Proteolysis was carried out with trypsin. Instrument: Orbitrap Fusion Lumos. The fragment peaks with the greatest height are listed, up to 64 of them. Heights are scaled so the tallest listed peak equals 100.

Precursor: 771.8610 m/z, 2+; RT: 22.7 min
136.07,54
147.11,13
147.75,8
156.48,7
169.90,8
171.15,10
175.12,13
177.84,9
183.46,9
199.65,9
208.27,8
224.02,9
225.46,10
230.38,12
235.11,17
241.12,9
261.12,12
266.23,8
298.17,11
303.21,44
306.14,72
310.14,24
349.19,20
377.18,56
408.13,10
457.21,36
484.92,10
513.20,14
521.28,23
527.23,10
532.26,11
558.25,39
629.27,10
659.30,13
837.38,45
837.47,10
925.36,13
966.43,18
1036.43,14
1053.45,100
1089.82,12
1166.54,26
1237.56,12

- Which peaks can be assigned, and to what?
  y1 147.11 | y2 303.21 | y3 521.28 | y7 837.38 | y8 966.43 | y9 1053.45 | y9^2 527.23 | y10 1166.54 | b3 306.14 | b4 377.18 | y9-NH3 1036.43 | a4 349.19 | internal AY 235.11 | imm(Y) 136.07

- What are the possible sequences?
  1. AAYAISEGGSDW(diox)RK	high